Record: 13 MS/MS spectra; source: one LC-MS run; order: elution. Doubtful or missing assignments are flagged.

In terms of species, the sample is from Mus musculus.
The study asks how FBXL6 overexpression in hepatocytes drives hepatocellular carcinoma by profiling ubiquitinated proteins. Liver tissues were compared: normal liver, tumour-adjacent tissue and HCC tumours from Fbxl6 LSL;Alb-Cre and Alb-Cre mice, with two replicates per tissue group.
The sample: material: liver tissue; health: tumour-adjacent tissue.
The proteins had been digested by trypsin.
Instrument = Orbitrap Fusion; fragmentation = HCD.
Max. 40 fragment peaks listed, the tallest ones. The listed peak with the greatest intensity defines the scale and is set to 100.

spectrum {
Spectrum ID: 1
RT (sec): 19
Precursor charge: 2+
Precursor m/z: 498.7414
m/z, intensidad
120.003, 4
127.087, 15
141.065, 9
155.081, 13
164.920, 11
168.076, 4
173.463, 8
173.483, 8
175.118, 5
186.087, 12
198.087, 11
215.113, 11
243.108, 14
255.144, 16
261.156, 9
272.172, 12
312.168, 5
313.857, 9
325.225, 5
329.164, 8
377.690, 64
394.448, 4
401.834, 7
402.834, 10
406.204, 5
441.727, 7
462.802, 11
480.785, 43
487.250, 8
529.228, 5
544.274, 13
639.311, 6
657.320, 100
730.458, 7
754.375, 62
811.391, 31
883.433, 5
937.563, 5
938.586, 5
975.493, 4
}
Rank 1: no reliable match

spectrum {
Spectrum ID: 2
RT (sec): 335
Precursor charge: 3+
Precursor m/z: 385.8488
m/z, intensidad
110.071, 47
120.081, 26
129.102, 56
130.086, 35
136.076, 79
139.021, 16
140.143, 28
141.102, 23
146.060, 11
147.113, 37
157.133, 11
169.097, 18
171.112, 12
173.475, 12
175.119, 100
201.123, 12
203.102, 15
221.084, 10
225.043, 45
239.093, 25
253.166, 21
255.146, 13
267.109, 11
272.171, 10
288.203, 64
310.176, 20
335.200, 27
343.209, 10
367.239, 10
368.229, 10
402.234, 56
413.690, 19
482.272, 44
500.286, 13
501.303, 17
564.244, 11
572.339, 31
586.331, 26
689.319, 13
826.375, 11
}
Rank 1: TEVHESYYK
Assignment confidence: 0.80
Peaks accounted for: 110.071: imm H, 129.102: y1-H2O+, 130.086: y1-NH3+, 136.076: imm Y, 147.113: y1+, 203.102: a2+, 310.176: y2+, 413.690: y6++, 689.319: y5+, 826.375: y6+

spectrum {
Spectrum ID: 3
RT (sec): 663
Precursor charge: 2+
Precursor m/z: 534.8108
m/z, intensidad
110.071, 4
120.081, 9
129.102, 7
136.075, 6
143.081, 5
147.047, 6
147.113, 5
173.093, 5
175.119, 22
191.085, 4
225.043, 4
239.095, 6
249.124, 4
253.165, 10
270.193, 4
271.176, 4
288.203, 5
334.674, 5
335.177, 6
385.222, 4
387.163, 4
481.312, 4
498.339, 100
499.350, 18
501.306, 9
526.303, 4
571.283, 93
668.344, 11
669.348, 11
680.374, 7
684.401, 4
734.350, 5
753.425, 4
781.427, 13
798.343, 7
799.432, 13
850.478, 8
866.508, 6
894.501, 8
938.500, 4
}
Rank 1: LRDADPILR
Assignment confidence: 0.99
Peaks accounted for: 175.119: y1+, 253.165: b2-NH3+, 270.193: b2+, 271.176: y2-NH3+, 288.203: y2+, 334.674: b6++, 385.222: b3+, 481.312: y4-NH3+, 498.339: y4+, 526.303: p-NH3++, 571.283: b5+, 668.344: b6+, 684.401: y6+, 753.425: a7+, 781.427: b7+, 799.432: y7+, 866.508: a8+, 894.501: b8+, 938.500: y8-NH3+

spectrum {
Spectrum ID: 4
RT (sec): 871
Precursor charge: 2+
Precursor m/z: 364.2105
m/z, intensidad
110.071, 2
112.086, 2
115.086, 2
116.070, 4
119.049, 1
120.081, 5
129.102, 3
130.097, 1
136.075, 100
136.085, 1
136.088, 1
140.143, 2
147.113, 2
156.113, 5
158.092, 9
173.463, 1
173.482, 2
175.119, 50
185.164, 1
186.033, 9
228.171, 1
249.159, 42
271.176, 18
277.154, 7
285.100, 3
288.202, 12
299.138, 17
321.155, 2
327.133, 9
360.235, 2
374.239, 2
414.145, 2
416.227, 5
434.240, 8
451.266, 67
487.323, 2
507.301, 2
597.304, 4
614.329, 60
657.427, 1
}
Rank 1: unassigned

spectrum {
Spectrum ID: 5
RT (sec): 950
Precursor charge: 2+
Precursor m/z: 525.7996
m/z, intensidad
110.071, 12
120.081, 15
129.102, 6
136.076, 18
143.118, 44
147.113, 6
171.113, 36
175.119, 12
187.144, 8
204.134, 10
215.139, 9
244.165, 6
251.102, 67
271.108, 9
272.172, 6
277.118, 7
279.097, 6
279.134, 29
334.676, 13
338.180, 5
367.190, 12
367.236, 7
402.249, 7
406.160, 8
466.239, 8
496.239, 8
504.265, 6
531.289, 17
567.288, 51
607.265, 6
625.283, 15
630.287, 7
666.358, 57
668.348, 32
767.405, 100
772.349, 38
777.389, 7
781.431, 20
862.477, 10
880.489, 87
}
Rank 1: AVLTVTQYR
Assignment confidence: 0.99
Peaks accounted for: 136.076: imm Y, 143.118: a2+, 171.113: b2+, 175.119: y1+, 187.144: internal-LT-CO, 215.139: internal-LT, 338.180: y2+, 367.236: b4-H2O+, 466.239: y3+, 567.288: y4+, 666.358: y5+, 767.405: y6+, 862.477: y7-H2O+, 880.489: y7+

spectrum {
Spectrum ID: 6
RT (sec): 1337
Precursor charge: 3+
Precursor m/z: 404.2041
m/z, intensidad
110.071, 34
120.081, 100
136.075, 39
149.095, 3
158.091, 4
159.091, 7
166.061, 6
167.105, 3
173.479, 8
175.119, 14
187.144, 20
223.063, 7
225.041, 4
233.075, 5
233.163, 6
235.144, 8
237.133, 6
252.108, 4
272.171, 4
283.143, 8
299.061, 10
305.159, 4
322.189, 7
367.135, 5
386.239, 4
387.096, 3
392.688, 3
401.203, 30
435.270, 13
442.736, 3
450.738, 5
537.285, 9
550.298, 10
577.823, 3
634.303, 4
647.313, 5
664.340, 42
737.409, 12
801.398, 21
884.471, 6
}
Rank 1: FYVHNDIFR
Assignment confidence: 0.99
Peaks accounted for: 110.071: imm H, 120.081: imm F, 136.075: imm Y, 158.091: y1-NH3+, 175.119: y1+, 237.133: internal-VH, 252.108: internal-HN, 283.143: a2+, 305.159: y2-NH3+, 322.189: y2+, 367.135: internal-HND, 392.688: y6-NH3++, 401.203: y6++, 435.270: y3+, 450.738: y7++, 550.298: y4+, 647.313: y5-NH3+, 664.340: y5+, 801.398: y6+

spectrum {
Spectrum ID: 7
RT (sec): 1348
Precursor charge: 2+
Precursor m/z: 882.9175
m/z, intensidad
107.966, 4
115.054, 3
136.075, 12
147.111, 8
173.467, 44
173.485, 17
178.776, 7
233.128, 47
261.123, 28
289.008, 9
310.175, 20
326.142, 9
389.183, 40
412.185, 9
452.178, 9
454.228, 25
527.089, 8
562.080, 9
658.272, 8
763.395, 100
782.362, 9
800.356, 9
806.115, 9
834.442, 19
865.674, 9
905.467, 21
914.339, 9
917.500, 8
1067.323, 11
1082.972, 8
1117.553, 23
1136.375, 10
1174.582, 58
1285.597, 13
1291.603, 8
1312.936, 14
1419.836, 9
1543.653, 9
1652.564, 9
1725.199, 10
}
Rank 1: MAPYQGPDAAPGALDYK
Assignment confidence: 0.90
Peaks accounted for: 136.075: imm Y, 147.111: y1+, 310.175: y2+, 389.183: internal-PYQ, 454.228: internal-PGALD, 763.395: y7+, 834.442: y8+, 905.467: y9+, 1117.553: y11+, 1174.582: y12+, 1285.597: y13-NH3+

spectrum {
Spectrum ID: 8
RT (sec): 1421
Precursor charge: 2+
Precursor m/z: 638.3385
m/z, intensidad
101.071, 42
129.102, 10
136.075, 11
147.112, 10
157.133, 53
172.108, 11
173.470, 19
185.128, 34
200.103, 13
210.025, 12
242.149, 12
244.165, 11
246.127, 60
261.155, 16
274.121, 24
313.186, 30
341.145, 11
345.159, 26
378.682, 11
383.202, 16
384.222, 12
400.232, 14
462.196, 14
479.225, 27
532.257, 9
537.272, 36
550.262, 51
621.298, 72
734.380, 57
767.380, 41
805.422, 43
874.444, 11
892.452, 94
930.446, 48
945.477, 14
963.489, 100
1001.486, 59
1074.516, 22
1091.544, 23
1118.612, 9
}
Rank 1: none found

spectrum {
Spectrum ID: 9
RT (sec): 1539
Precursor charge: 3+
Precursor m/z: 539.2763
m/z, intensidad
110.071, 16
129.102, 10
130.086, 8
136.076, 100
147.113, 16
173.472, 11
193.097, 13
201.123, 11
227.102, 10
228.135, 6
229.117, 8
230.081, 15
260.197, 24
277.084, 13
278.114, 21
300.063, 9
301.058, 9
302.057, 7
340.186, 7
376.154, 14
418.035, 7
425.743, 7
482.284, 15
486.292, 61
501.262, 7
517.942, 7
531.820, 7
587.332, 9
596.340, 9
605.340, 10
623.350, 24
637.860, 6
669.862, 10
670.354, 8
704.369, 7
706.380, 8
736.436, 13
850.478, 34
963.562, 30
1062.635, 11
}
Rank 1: GGYM(ox)EVINLHPEIK
Assignment confidence: 0.99
Peaks accounted for: 110.071: imm H, 129.102: y1-H2O+, 130.086: y1-NH3+, 136.076: imm Y, 147.113: y1+, 201.123: internal-EV-CO, 227.102: internal-PE, 228.135: internal-IN, 229.117: internal-EV, 260.197: y2+, 277.084: internal-M(ox)E, 278.114: b3+, 340.186: internal-PEI, 376.154: internal-M(ox)EV, 425.743: y7++, 482.284: y8++, 486.292: y4+, 501.262: y12+++, 517.942: p-CH4SO+++, 531.820: y9++, 587.332: y10-H2O++, 596.340: y10++, 605.340: y5-H2O+, 623.350: y5+, 637.860: y11-CH4SO++, 669.862: y11++, 736.436: y6+, 850.478: y7+, 963.562: y8+, 1062.635: y9+

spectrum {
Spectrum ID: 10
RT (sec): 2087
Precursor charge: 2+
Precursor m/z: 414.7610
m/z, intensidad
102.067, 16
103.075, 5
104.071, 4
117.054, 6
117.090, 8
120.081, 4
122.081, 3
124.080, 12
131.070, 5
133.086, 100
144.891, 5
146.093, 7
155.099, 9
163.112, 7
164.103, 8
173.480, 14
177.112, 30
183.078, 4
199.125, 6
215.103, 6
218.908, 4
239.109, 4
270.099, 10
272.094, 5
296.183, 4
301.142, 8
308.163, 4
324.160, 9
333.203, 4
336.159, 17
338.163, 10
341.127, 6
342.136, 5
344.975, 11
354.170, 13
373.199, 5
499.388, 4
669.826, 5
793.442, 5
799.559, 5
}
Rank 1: not identified

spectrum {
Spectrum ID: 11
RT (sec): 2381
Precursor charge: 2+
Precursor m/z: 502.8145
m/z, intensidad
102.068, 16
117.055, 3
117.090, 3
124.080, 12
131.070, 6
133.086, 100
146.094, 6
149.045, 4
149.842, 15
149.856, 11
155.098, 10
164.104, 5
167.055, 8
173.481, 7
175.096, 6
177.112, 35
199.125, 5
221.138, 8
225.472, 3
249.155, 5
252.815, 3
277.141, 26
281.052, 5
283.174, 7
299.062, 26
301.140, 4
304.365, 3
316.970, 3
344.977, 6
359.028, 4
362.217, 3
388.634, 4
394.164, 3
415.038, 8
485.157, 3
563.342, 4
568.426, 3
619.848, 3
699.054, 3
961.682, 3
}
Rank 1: no peptide assigned

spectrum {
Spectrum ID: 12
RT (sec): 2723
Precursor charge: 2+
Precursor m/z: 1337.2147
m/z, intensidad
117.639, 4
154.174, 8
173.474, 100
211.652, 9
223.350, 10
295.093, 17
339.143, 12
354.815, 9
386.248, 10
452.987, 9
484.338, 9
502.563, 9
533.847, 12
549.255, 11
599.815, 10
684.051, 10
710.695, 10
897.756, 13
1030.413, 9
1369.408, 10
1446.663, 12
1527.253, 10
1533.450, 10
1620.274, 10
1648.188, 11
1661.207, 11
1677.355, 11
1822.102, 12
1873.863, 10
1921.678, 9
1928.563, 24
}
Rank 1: no reliable match

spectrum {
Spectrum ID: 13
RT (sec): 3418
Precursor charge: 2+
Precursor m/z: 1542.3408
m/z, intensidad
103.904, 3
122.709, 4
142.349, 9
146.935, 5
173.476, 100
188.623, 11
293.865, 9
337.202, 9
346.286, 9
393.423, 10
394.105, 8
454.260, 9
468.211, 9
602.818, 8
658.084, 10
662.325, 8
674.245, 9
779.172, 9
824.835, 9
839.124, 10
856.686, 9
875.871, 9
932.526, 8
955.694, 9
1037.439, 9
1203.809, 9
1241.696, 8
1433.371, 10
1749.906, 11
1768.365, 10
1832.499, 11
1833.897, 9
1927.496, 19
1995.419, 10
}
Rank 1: unknown